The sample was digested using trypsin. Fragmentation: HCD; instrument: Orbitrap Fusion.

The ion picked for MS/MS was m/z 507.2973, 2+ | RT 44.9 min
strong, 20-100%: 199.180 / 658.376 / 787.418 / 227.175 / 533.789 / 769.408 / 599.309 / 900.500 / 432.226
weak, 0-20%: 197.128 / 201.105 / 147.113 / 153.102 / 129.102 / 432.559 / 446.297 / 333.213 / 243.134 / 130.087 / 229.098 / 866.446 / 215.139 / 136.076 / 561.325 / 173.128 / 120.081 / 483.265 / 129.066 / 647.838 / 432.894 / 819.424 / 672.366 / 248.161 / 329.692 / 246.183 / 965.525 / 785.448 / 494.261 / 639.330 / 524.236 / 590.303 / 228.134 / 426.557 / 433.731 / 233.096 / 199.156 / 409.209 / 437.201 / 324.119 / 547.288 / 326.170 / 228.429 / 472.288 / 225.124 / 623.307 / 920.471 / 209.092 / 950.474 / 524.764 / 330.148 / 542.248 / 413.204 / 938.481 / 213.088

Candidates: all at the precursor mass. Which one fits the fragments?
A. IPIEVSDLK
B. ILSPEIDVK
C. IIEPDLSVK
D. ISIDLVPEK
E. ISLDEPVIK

C; IIEPDLSVK.

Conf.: firm, 99%
Fragment ions: 129.102 y1-H2O, 130.087 y1-NH3, 147.113 y1, 199.180 a2, 213.088 internal PD, 215.139 y4-NH3(2+), 225.124 internal IE-H2O, 227.175 b2, 243.134 internal IE, 246.183 y2, 326.170 internal PDL, 329.692 y6(2+), 333.213 y3, 413.204 internal PDLS, 446.297 y4, 561.325 y5, 658.376 y6, 769.408 y7-H2O, 787.418 y7, 900.500 y8